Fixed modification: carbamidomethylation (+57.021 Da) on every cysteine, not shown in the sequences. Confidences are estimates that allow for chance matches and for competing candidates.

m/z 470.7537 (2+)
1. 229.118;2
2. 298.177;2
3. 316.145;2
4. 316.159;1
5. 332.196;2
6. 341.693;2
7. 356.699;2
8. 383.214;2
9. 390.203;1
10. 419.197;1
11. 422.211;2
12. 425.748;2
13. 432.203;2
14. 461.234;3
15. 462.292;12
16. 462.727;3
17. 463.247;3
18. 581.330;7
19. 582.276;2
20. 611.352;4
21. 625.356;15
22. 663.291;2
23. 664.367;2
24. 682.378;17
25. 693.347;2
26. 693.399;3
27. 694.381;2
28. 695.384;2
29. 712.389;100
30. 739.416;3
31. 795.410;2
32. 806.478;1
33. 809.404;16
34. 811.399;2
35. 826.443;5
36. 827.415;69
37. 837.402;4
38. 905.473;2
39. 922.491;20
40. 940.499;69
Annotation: 462.29 = y3 | 625.36 = y4 | 712.39 = y5 | 356.70 = y5(2+) | 827.42 = y6 | 229.12 = b2 | 693.35 = b5 | 694.38 = y5-H2O | 809.40 = y6-H2O | 940.50 = precursor
Hits:
1. LDSYK(+86.04)TK [fairly confident]
Modified residues: hydroxyisobutyrylation on K5
Calculated monoisotopic mass: 939.4913 Da
Precursor mass error: +1.6 ppm
Taxon: Mus musculus
Measured neutral mass: 939.493 Da
Order not fixed by the main ion series: T6-K7

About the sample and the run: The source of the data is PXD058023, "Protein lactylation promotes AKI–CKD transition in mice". Species of origin: Mus musculus. Conditions of this sample: material: kidney. Protease: trypsin. The peptides were measured on timsTOF Pro. Charge deconvolution was applied to those fragments whose charge was readable.